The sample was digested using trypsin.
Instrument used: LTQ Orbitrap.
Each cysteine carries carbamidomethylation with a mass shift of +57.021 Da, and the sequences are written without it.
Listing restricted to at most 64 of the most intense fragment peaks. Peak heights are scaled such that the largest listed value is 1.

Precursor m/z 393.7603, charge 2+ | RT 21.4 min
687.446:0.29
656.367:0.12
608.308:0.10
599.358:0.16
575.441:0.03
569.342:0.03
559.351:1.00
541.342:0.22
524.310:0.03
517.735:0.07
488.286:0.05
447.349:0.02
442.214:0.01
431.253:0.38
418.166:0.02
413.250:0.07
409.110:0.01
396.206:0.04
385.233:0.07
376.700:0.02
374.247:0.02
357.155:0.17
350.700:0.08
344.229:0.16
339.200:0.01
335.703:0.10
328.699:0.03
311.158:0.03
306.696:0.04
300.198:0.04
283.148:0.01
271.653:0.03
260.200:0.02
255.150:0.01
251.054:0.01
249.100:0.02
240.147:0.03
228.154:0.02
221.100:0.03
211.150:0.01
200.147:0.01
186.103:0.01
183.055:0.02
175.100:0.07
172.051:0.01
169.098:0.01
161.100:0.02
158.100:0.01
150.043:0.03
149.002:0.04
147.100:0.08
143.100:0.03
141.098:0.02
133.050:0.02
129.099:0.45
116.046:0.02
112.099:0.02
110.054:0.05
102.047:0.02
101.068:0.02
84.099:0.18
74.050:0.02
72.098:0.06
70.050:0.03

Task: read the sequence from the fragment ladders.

For precursor m/z 393.7603 and charge 2+: neutral mass 785.506 Da.

y ladder (C-terminus first), start = water + proton (19.018):
y2 260.200: +241.182 = possibly K + L/I (order not shown)
y3 374.247: +114.047 = N
y4 431.253: +57.006 = G
y5 559.351: +128.098 = K
y6 687.446: +128.095 = K
Difference between MH+ and the last y ion: 99.07 = V

So far the sequence reads VKKGN{241.182}, with masses in place of the unread parts.

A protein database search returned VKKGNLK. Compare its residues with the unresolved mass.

Gap 241.182 -> LK (241.179)
The whole peptide comes to 785.512 Da, against 785.506 measured.

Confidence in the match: fairly high
Identified fragments:
| m/z | ion |
|---|---|
| 260.20 | y2 |
| 374.25 | y3 |
| 431.25 | y4 |
| 559.35 | y5 |
| 687.45 | y6 |
| 344.23 | y6++ |
| 413.25 | y4-H2O |